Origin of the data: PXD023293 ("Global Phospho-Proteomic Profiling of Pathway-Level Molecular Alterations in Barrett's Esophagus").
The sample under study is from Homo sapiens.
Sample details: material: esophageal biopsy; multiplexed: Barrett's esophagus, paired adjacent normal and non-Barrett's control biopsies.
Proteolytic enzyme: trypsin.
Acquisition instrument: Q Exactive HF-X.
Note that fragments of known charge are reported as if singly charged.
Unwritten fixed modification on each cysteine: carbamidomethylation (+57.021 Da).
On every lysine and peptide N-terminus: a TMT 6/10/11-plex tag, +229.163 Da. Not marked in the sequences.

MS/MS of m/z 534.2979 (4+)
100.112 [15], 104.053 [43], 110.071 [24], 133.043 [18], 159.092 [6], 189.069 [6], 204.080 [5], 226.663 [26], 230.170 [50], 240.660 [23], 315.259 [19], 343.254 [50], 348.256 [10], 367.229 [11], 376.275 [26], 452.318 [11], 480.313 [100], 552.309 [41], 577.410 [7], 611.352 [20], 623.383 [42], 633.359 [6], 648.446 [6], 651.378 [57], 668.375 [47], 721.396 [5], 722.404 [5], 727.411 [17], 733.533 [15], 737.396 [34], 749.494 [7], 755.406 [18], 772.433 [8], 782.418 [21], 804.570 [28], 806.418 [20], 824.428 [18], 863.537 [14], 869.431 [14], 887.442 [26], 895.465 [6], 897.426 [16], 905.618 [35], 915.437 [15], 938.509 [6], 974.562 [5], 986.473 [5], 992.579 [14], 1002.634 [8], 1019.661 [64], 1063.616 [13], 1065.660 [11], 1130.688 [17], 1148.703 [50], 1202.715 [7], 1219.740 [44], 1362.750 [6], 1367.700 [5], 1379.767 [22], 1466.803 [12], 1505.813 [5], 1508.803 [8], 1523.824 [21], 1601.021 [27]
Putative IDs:
- IHMGSCAENTAKK (prob. 99%)
Modifications: only the fixed ones
Formula: C82[13C]12H159N22[15N]3O26S2
Precursor mass error: -0.9 ppm
Matched intensity: 67%
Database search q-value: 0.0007
Marked peaks: 104.05 M immonium, 110.07 H immonium, 133.04 C(cam) immonium, 189.07 internal-MG, 230.17 tag ion, 240.66 b(2)++, 315.26 a(1), 343.25 b(1), 376.28 y(1), 452.32 a(2), 480.31 b(2), 611.35 b(3), 668.38 b(4), 727.41 a(5), 733.53 y(2), 737.40 b(5)-H2O, 755.41 b(5), 804.57 y(3), 887.44 a(6), 897.43 b(6)-H2O, 905.62 y(4), 915.44 b(6), 986.47 b(7), 1002.63 y(5)-NH3, 1019.66 y(5), 1130.69 y(6)-H2O, 1148.70 y(6), 1202.72 y(7)-NH3, 1219.74 y(7), 1362.75 y(8)-NH3, 1379.77 y(8), 1466.80 y(9), 1505.81 y(10)-H2O, 1523.82 y(10)